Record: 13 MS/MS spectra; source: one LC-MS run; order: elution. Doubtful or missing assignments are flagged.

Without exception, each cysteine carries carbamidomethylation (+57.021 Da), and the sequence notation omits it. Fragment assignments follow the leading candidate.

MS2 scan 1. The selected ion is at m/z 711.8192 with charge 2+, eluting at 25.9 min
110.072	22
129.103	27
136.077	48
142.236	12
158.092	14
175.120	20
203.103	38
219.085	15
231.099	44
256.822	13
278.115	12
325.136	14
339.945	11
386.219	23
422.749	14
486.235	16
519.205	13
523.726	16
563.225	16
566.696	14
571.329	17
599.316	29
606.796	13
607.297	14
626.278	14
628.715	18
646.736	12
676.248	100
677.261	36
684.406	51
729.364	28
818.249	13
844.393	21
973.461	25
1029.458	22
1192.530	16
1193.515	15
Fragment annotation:
136.077	imm(Y)
158.092	y1-NH3
175.120	y1
203.103	a2
231.099	b2
278.115	YGG internal
386.219	y4
676.248	b7-H2O
729.364	y8
844.393	y9
1029.458	y12
1192.530	y13
Rank 1: TEYGGADGGQTPGGR
Confidence in the match: good, 90%
PTMs: none
Calculated mass: 1421.6171 Da
Share of listed intensity explained: 46%
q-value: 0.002
Protein match: DNA-directed RNA polymerase II subunit RPB3 (CAALFM_C405630WA, Q5A462)
Protein's organism: Candida albicans
Observed mass: 1421.624 Da
Residues whose order the peaks leave open: T1-E2, G4-A6, G8-T11, P12-G14

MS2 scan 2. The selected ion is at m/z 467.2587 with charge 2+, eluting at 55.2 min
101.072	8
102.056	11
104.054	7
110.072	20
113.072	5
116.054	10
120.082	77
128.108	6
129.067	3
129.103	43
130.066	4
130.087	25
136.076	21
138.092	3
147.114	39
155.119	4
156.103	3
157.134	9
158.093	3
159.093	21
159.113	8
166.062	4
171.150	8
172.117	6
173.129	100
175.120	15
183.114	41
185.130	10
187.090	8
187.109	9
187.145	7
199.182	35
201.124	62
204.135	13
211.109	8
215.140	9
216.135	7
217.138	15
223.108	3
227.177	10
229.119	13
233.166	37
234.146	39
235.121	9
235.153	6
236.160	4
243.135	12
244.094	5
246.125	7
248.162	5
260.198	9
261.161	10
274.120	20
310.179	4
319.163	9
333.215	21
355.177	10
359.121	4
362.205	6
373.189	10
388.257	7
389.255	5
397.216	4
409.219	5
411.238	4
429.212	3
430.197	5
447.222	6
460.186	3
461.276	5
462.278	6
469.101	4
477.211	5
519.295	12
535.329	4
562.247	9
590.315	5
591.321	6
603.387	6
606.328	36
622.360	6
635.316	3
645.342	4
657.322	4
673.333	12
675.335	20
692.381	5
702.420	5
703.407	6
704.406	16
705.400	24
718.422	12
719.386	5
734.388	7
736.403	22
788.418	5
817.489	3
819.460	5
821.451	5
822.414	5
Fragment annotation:
102.056	a1
129.103	y1-H2O
130.087	y1-NH3
147.114	y1
159.093	imm(W)
201.124	a2
211.109	b2-H2O
216.135	y2-H2O
229.119	b2
234.146	y2
310.179	b3-H2O
333.215	y3
355.177	VSW-H2O internal
373.189	VSW internal
519.295	y4
606.328	y5
705.400	y6
Rank 1: EVVSWVSK
Confidence in the match: good, 95%
PTMs: none
Calculated mass: 932.4967 Da
Share of listed intensity explained: 31%
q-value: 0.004
Observed mass: 932.503 Da
Residues whose order the peaks leave open: E1-V2

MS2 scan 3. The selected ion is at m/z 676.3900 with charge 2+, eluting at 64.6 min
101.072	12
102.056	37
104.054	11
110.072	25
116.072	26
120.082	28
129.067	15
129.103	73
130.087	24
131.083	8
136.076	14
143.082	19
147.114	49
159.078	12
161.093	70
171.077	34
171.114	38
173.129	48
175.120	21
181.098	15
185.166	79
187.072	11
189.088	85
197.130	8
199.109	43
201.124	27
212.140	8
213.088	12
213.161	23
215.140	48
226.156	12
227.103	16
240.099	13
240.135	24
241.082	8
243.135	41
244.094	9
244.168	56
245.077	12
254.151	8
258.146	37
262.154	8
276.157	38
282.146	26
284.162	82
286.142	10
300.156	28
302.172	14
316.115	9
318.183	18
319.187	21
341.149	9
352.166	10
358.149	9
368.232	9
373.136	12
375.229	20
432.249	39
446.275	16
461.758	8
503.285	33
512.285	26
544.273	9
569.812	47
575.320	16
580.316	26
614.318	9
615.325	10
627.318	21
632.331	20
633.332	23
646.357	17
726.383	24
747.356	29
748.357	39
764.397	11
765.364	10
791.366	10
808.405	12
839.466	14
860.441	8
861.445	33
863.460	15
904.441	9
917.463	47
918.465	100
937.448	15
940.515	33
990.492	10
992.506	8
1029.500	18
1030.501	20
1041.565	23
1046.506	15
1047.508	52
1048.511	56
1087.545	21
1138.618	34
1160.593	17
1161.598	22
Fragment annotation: none
Rank 1: no confident match
Observed mass: 1350.765 Da
Seems to contain ions of: VIPTTLVDHVEK, charge 2, m/z 675.89; its peaks: y1 147.114, b2 213.161, y2 276.157, y4 512.285, y6 726.383, y7 839.466, y8 940.515, y10 1138.618

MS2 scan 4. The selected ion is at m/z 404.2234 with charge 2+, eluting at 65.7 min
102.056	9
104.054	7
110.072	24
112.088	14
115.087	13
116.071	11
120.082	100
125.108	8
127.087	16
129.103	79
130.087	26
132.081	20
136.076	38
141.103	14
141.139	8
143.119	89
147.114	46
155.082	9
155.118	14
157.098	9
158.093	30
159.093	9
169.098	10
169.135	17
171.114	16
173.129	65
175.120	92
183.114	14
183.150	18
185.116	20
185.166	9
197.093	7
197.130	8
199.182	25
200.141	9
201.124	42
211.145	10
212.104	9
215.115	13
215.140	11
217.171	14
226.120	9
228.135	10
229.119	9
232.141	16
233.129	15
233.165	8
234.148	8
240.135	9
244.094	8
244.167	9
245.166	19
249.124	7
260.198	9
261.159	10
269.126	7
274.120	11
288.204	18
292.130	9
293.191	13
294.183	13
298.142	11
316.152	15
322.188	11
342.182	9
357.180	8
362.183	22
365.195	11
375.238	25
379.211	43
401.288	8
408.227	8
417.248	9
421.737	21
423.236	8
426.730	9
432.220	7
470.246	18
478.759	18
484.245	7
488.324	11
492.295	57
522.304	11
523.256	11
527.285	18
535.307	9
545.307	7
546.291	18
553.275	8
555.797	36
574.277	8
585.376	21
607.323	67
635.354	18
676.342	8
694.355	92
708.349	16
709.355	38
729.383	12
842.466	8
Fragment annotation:
112.088	imm(R-NH3)
120.082	imm(F)
158.093	y1-NH3
173.129	a2
175.120	y1
183.114	b2-H2O
201.124	b2
215.115	y2-NH3
232.141	y2
298.142	b3-H2O
316.152	b3
362.183	y3-NH3
379.211	y3
492.295	y4
607.323	y5
676.342	y6-H2O
694.355	y6
Rank 1: LSDIFGR
Confidence in the match: good, 95%
PTMs: none
Calculated mass: 806.4287 Da
Share of listed intensity explained: 36%
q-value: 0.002
Observed mass: 806.432 Da
Residues whose order the peaks leave open: none

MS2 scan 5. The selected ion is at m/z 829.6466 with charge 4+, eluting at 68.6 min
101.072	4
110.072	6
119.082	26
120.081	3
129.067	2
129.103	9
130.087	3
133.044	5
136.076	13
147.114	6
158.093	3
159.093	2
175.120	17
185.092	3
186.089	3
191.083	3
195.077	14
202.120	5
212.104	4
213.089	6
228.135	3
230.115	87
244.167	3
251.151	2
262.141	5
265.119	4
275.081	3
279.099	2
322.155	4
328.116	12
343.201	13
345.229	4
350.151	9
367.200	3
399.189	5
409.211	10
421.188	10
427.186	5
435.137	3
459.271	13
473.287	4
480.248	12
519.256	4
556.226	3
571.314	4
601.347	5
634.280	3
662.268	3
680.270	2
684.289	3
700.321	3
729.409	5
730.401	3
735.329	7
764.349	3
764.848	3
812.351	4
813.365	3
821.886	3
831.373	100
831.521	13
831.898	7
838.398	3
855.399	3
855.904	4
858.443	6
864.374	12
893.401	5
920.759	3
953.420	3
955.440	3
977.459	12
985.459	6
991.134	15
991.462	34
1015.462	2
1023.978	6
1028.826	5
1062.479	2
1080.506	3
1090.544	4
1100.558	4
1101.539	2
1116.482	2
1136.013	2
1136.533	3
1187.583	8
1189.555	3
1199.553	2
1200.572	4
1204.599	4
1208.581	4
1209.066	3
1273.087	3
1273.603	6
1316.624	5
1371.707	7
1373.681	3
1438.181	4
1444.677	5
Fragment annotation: none
Rank 1: no reliable match
Observed mass: 3314.557 Da

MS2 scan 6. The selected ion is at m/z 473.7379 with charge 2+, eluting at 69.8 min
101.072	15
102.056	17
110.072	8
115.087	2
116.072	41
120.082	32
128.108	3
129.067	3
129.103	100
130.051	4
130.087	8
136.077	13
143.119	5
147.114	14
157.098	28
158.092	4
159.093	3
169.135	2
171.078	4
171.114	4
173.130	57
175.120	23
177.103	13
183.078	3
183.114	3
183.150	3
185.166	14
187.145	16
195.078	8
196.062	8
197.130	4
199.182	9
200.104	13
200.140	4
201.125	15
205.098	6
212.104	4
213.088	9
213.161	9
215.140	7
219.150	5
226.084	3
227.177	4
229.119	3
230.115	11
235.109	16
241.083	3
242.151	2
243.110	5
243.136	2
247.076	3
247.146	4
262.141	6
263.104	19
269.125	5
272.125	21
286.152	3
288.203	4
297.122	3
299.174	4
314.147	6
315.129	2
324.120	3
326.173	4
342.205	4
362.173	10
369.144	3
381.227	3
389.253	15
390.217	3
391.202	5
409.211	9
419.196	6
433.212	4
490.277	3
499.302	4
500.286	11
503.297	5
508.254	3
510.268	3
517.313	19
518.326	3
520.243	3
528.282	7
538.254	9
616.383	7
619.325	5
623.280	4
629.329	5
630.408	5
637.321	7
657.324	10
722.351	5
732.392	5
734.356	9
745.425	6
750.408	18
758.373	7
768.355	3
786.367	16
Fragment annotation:
101.072	imm(Q)
116.072	y1
120.082	imm(F)
129.103	a2
157.098	b2
212.104	y2-H2O
213.088	y2-NH3
230.115	y2
272.125	b3
299.174	VAQ internal
314.147	AQN internal
362.173	VDF internal
391.202	a4
419.196	b4
433.212	DFVA internal
528.282	y5
Rank 1: GVDFVAQNP
Confidence in the match: fair, 65%
Observed mass: 945.461 Da

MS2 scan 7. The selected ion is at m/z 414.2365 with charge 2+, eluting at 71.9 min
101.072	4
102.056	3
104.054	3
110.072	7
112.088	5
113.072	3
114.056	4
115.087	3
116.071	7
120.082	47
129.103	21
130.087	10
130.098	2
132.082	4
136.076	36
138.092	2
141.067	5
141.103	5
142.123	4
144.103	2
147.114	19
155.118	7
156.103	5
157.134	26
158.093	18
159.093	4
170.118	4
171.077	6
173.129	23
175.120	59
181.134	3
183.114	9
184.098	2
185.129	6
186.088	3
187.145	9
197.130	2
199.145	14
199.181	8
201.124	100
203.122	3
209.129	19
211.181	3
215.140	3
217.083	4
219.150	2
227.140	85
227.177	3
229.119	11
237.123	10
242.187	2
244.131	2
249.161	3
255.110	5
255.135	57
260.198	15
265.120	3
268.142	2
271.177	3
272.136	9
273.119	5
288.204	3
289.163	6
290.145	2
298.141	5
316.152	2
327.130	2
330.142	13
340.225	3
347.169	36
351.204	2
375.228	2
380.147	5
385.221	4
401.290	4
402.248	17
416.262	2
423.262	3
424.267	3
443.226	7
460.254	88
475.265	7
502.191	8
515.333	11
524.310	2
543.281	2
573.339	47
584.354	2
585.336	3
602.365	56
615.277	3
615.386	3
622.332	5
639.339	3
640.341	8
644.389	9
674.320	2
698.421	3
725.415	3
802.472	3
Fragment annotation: none
Rank 1: unknown
Observed mass: 826.458 Da

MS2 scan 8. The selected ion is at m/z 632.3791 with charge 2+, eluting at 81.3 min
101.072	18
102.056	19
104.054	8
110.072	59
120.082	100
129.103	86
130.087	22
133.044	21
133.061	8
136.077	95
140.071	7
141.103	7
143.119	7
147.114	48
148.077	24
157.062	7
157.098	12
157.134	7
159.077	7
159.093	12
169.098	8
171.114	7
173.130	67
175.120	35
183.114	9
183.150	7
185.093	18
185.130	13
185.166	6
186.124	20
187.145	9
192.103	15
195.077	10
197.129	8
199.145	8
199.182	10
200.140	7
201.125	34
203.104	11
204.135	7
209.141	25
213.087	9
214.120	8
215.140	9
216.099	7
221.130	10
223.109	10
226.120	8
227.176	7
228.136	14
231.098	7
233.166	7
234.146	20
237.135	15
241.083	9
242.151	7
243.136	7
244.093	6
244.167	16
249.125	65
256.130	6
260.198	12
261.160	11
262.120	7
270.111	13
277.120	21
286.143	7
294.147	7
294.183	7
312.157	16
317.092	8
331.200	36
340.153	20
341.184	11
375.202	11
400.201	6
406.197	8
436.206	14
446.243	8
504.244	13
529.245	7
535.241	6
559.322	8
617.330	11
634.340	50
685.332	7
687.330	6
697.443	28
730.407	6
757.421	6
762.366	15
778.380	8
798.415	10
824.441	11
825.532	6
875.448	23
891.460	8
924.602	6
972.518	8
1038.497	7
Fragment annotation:
110.072	imm(H)
129.103	y1-H2O
130.087	y1-NH3
147.114	y1
209.141	a2
237.135	b2
260.198	y2
446.243	b9++
559.322	b11++
778.380	b8
891.460	b9
Rank 1: HVGDAANLLILK
Confidence in the match: speculative, 35%
Observed mass: 1262.744 Da

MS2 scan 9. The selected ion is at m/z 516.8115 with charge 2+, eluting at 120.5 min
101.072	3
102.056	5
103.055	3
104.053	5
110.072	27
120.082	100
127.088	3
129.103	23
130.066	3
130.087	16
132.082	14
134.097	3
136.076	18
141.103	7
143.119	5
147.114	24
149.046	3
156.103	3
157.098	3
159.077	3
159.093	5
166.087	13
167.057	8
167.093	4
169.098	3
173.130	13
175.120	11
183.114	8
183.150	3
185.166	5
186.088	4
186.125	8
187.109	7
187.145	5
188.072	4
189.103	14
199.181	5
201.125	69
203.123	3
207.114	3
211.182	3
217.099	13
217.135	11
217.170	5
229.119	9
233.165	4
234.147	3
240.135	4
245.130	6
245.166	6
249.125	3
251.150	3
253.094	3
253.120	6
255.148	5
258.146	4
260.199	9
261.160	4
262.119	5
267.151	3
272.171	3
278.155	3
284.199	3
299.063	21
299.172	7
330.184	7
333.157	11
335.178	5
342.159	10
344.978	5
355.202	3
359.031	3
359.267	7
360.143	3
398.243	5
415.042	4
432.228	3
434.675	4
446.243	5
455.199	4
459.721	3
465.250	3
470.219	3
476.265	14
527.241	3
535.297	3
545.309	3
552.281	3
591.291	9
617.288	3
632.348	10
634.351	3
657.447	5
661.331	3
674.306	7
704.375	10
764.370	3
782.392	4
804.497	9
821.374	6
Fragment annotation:
120.082	imm(F)
129.103	y1-H2O
130.087	y1-NH3
147.114	y1
201.125	a2
229.119	b2
260.199	y2
284.199	AIV internal
299.172	NAI internal
333.157	FNA internal
359.267	y3
398.243	NAIV internal
446.243	LFNA internal
804.497	y7
Rank 1: DLFNAIVIK
Confidence in the match: speculative, 25%
Not ruled out: LDQFGLVIK - speculative, 10%
The evidence is split between these peptides.
Observed mass: 1031.608 Da

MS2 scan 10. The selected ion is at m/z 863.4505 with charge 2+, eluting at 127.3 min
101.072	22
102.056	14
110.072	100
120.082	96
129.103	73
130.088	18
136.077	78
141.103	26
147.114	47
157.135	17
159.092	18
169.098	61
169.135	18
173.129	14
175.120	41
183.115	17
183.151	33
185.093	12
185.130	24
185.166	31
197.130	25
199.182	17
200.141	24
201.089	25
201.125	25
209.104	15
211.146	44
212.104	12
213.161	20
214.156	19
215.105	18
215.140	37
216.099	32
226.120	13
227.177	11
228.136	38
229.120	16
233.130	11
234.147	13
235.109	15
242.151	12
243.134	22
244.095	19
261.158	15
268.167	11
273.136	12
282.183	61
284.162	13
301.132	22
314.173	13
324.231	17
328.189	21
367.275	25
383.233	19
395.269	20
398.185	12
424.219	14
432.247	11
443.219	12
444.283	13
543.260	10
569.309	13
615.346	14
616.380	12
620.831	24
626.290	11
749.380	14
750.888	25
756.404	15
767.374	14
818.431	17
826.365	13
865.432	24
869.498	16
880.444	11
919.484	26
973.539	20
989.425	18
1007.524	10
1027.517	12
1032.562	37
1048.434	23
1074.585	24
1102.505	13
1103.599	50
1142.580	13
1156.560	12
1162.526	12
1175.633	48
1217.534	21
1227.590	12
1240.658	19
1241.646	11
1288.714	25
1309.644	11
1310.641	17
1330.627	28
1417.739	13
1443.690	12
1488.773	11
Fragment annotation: none
Rank 1: no peptide assigned
Observed mass: 1724.886 Da

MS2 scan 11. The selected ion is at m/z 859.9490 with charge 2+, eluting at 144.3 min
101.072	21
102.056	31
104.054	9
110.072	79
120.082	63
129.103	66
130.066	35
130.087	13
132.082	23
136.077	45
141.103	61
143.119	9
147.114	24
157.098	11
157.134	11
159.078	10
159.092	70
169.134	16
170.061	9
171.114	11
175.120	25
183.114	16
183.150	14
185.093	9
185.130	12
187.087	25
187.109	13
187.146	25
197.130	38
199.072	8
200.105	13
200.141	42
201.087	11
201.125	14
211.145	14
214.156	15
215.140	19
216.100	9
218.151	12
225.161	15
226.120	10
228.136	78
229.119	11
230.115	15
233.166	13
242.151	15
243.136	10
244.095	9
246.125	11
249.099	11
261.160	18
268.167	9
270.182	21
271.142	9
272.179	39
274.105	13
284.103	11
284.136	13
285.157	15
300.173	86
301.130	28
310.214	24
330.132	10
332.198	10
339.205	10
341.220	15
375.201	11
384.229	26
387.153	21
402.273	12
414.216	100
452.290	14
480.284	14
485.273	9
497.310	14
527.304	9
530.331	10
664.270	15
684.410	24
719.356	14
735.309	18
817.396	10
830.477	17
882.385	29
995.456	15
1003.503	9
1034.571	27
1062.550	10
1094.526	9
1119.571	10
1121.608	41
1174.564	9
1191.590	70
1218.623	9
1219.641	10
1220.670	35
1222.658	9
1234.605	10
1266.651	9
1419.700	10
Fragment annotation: none
Rank 1: no reliable match
Observed mass: 1717.883 Da
Seems to contain ions of: LWNLPVIFACENNK, charge 2, m/z 859.45; its peaks: y1 147.114, b2 300.173, y3 375.201, b3 414.216, y5 664.270, y6 735.309, y8 995.456, y9 1094.526, y10 1191.590

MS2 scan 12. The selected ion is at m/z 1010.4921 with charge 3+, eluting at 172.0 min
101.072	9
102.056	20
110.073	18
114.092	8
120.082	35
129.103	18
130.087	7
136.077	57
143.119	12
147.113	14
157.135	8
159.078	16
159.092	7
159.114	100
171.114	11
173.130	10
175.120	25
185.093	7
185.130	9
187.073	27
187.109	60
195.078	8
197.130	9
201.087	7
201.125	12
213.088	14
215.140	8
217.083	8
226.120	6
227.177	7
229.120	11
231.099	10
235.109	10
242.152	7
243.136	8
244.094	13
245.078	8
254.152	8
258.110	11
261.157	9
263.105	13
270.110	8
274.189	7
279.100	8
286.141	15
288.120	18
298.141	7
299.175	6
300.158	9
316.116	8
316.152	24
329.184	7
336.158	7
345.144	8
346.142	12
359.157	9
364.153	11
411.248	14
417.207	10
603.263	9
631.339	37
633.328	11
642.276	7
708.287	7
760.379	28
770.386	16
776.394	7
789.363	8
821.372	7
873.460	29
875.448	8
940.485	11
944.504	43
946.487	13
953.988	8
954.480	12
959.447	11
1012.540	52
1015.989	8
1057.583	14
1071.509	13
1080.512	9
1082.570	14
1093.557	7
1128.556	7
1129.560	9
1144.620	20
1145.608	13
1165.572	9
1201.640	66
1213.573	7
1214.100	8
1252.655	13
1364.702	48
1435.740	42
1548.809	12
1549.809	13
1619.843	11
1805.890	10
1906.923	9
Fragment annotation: none
Rank 1: unassigned
Observed mass: 3028.454 Da

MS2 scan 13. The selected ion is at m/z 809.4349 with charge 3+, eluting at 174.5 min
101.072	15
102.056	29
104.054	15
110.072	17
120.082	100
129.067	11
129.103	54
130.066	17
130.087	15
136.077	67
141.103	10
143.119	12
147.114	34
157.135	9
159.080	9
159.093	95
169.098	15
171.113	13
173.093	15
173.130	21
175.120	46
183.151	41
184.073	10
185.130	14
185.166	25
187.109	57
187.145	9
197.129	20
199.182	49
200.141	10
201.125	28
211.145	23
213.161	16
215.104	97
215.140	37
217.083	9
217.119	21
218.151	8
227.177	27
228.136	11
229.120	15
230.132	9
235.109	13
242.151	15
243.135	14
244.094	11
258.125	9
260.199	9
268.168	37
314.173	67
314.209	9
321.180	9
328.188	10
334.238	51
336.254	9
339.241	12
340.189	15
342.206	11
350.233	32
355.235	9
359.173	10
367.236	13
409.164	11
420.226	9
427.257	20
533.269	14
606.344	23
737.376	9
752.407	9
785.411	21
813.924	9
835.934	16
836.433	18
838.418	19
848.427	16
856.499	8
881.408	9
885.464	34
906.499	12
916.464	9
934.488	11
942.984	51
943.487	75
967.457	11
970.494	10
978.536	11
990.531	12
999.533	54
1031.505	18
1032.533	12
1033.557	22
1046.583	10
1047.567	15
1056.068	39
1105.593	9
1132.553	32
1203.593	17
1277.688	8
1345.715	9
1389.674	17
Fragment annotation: none
Rank 1: unidentified
Observed mass: 2425.283 Da

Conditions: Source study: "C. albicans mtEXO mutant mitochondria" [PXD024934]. Sample: Candida albicans. Isolated mitochondria; filter-aided sample preparation with trypsin digestion on 30 kDa spin filters; LC-MS/MS on an LTQ Orbitrap Elite. Sample conditions: material: isolated mitochondria; extract: FASP trypsin digest. enzyme=trypsin. Instrument: LTQ Orbitrap Elite, HCD.